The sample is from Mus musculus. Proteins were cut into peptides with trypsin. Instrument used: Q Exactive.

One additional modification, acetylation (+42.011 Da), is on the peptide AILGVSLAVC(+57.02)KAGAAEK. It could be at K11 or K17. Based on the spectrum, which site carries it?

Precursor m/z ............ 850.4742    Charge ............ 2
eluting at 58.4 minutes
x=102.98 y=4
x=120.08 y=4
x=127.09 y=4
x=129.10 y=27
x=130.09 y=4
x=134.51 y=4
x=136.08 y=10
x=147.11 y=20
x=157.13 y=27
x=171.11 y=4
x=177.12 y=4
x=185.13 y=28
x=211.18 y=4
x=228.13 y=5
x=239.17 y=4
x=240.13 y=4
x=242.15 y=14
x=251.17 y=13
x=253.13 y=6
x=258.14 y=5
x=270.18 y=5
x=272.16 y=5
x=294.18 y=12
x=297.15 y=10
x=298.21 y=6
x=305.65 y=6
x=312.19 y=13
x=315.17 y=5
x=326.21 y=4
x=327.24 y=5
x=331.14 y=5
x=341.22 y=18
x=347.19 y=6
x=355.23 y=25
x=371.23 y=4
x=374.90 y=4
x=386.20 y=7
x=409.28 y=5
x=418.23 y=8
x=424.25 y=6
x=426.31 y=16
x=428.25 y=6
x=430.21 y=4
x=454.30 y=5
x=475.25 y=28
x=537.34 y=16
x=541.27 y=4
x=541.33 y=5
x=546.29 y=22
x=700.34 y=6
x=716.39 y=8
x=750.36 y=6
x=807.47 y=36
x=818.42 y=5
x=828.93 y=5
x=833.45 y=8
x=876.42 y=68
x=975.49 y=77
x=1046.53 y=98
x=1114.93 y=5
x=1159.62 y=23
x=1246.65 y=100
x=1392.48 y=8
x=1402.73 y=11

A fit to y(1) at 147.11, y(5) at 475.25 and y(6) at 546.29 is obtained with K11 and not with K17. It sits on K11: AILGVSLAVC(+57.02)K(+42.01)AGAAEK.

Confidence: 99%
Fragment assignments: 129.10 -> y(1)-H2O, 130.09 -> y(1)-NH3, 147.11 -> y(1), 157.13 -> a(2), 171.11 -> internal LG, 185.13 -> b(2), 242.15 -> internal K(+42.01)A, 258.14 -> y(2)-H2O, 270.18 -> internal LGV, 272.16 -> internal SLA, 298.21 -> b(3), 327.24 -> a(4), 331.14 -> internal C(+57.02)K(+42.01), 347.19 -> y(3), 355.23 -> b(4), 371.23 -> internal VSLA, 418.23 -> y(4), 426.31 -> a(5), 430.21 -> internal VC(+57.02)K(+42.01), 454.30 -> b(5), 475.25 -> y(5), 541.33 -> b(6), 546.29 -> y(6), 716.39 -> y(7), 876.42 -> y(8), 975.49 -> y(9), 1046.53 -> y(10), 1159.62 -> y(11), 1246.65 -> y(12), 1402.73 -> y(14)